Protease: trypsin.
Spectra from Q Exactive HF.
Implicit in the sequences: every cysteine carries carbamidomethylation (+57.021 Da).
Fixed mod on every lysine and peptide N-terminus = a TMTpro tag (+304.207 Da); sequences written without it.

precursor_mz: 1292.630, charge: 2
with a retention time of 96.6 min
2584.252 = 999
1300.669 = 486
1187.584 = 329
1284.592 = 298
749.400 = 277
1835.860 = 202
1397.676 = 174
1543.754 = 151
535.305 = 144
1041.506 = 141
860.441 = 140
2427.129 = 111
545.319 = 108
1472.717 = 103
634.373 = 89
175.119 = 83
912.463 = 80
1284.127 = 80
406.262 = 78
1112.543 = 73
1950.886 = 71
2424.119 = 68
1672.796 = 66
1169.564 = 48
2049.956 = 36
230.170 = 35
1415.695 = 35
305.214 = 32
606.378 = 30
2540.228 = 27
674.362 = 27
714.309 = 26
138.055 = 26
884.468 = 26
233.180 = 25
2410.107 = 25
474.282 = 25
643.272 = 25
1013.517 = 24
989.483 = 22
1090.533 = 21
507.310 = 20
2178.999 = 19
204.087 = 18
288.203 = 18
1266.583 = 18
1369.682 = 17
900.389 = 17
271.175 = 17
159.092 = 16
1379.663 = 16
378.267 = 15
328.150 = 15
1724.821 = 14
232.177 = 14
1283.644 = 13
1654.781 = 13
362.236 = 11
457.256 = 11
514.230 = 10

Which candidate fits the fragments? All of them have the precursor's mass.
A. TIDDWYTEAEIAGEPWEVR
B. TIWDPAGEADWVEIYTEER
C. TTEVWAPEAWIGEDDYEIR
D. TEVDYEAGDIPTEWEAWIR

Option D: TEVDYEAGDIPTEWEAWIR.

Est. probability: 0.99
Ion assignments: y1 +R (175.119) | y2 +I (288.203) | y3 +W (474.282) | y4 +A (545.319) | y5 +E (674.362) | y6 +W (860.441) | y7 +E (989.483) | y8 +T (1090.533) | y9 +P (1187.584) | y10 +I (1300.669) | y11 +D (1415.695) | y12 +G (1472.717) | y13 +A (1543.754) | y14 +E (1672.796) | y15 +Y (1835.860) | y16 +D (1950.886) | y17 +V (2049.956) | y18 +E (2178.999) | b1 +T (406.262) | b2 +E (535.305) | b3 +V (634.373) | b4 +D (749.400) | b5 +Y (912.463) | b6 +E (1041.506) | b7 +A (1112.543) | b8 +G (1169.564) | b9 +D (1284.592) | b10 +I (1397.676) | b13 +PTE (1724.821) | y2-NH3 (271.175) | y3-NH3 (457.256) | y14-H2O (1654.781) | b9-H2O (1266.583) | b10-H2O (1379.663) | a1 (378.267) | a2 (507.310) | a3 (606.378) | a5 (884.468) | a6 (1013.517) | a10 (1369.682) | precursor-NH3^2 (1284.127) | precursor (2584.252) | internal PTE (328.150) | internal PTEW (514.230) | internal PTEWE (643.272) | internal PTEWEA (714.309) | W immonium (159.092) | whole tag (305.214)